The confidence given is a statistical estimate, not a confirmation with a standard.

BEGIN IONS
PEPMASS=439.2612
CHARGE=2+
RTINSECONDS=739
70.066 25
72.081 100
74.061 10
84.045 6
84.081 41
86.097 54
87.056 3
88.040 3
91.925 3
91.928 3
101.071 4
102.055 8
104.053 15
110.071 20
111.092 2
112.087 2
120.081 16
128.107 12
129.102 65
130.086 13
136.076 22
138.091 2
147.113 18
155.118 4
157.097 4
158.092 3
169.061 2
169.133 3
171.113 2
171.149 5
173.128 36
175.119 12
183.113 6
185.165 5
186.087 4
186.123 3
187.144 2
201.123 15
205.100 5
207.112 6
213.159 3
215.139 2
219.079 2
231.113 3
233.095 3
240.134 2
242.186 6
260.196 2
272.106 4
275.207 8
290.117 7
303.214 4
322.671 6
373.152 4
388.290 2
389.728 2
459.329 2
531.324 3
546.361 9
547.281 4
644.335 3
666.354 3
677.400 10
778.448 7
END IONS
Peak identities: 147.113 -> y1, 275.207 -> y2, 388.290 -> y3, 459.329 -> y4, 546.361 -> y5, 677.400 -> y6, 778.448 -> y7, 389.728 -> y7++, 201.123 -> b2, 129.102 -> y1-H2O, 130.086 -> y1-NH3, 183.113 -> b2-H2O, 173.128 -> a2, 205.100 -> TM-CO internal, 219.079 -> MS internal, 233.095 -> TM internal, 242.186 -> LK internal, 272.106 -> MSA-H2O internal, 290.117 -> MSA internal, 72.081 -> imm. V, 74.061 -> imm. T, 84.081 -> imm. K-NH3, 86.097 -> imm. L/I, 104.053 -> imm. M
Proposed peptide: VTMSALKK
Estimated probability: 99%
Modifications: none | Error: -2.8 ppm | Bonds covered: 7 of 7 | Measured neutral mass: 876.508 Da | Residues whose order the peaks leave open: none

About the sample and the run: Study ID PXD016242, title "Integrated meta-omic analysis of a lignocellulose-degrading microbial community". Sample conditions: organism: SEM1b microbial consortium (Ruminiclostridium thermocellum, Coprothermobacter proteolyticus, Methanothermobacter thermautotrophicus and others); material: cells from culture; medium: spruce cellulose medium; time: 13 h. The enzyme used for digestion was trypsin. Spectra from Q Exactive, fragmentation method HCD.